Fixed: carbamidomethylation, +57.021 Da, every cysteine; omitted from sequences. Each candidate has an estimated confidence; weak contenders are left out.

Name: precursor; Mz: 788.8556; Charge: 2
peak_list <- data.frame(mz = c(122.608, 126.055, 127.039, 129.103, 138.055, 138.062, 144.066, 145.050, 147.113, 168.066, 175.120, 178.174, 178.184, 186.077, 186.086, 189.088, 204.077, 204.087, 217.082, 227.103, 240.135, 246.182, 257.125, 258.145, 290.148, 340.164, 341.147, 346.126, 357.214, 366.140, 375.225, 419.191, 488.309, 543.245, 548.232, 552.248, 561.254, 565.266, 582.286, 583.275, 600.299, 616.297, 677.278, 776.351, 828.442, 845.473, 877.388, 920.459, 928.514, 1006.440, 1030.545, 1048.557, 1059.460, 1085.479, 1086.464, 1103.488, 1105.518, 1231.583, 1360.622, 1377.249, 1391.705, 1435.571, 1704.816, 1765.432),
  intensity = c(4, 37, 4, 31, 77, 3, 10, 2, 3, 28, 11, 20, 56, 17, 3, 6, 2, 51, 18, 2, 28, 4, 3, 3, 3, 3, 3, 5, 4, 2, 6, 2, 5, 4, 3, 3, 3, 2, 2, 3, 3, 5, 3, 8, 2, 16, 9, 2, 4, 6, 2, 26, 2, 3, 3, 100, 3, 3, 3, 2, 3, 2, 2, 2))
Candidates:
* SEEKPETVEEEDR 99%
Chemical formula: C63H101N17O30
Monoisotopic mass: 1575.6900 Da
Precursor mass error: +4.2 ppm
Share of listed intensity explained: 29%
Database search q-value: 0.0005
Taxon: Mus musculus
Interpreted peaks: y1 = 175.120, a2 = 189.088, b2 = 217.082, y2 = 290.148, b3 = 346.126, y3 = 419.191, y9-H2O++ = 543.245, y4 = 548.232, y9++ = 552.248, y10++ = 616.297, y5 = 677.278, y6 = 776.351, y7 = 877.388, y8 = 1006.440, y9-H2O = 1085.479, y9-NH3 = 1086.464, y9 = 1103.488, y10 = 1231.583, y11 = 1360.622

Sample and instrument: Recorded for this sample: organism: Mus musculus; material: brain; treatment: fucosidase. The digest was prepared with trypsin. The instrument was Orbitrap Fusion Lumos, and the fragmentation method was HCD.